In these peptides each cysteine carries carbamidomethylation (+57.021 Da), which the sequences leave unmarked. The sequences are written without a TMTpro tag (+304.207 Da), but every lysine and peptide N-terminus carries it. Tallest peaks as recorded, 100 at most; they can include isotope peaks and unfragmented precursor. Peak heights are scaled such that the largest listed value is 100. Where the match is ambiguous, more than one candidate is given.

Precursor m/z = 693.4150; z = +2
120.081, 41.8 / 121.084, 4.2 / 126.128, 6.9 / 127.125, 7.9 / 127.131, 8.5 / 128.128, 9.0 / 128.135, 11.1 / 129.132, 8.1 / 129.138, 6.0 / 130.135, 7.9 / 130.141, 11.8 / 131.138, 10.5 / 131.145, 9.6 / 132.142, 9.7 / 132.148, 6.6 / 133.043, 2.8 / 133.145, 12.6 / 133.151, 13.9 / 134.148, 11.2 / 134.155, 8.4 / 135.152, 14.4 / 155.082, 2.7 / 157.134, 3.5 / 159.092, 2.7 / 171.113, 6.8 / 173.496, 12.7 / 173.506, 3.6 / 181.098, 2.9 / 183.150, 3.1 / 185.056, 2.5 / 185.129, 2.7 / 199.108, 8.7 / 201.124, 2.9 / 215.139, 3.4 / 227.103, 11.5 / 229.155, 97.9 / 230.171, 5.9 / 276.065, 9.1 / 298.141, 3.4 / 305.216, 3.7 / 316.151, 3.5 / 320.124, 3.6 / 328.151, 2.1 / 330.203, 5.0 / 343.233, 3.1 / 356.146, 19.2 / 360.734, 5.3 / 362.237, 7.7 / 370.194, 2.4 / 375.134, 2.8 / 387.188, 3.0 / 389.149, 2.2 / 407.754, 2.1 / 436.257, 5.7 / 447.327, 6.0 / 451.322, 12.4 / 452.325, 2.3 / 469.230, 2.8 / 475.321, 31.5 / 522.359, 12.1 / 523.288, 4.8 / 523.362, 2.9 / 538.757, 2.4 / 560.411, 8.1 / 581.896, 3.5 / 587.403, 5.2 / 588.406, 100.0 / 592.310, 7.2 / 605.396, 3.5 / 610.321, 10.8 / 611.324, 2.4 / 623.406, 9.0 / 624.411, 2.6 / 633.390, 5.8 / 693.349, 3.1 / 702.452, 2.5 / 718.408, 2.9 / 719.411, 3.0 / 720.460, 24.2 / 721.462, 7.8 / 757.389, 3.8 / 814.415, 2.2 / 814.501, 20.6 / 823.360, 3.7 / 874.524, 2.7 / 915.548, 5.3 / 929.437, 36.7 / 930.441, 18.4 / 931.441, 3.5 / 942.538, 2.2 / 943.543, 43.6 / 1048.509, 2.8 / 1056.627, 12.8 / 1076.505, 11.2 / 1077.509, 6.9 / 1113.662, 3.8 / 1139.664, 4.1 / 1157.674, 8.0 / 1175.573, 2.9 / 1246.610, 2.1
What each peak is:
229.155,y2
330.203,y3
362.237,b1
475.321,b2
588.406,b3
814.501,b5
943.543,b6
1056.627,b7
1157.674,b8
1139.664,b8-H2O
447.327,a2
560.411,a3
915.548,a6
171.113,TP-CO internal
181.098,TP-H2O internal
199.108,TP internal
215.139,LT internal
227.103,PE internal
356.146,PEE internal
469.230,LPEE internal
305.216,tag ion
126.128,tag reporter
127.125,tag reporter
127.131,tag reporter
128.128,tag reporter
128.135,tag reporter
129.132,tag reporter
129.138,tag reporter
130.135,tag reporter
130.141,tag reporter
131.138,tag reporter
131.145,tag reporter
132.142,tag reporter
132.148,tag reporter
133.145,tag reporter
133.151,tag reporter
134.148,tag reporter
134.155,tag reporter
135.152,tag reporter
Sequence: GLLPEELTPL
Certainty: firm, 99%
Not ruled out: none
Mods: only the fixed ones; Calculated monoisotopic mass: 1384.8138 Da; Error: +1.2 ppm; Protein match: Electron transfer flavoprotein subunit alpha, mitochondrial (Etfa, Q99LC5); Location: 86-95; Species: Mus musculus; Measured neutral mass: 1384.815 Da; Order not shown by the fragments: P4-E5, P9-L10

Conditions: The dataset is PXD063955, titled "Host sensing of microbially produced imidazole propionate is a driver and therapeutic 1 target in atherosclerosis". Source species: Mus musculus. The enzyme used for digestion was trypsin. Tandem mass spectra were obtained on Orbitrap Fusion by means of HCD fragmentation.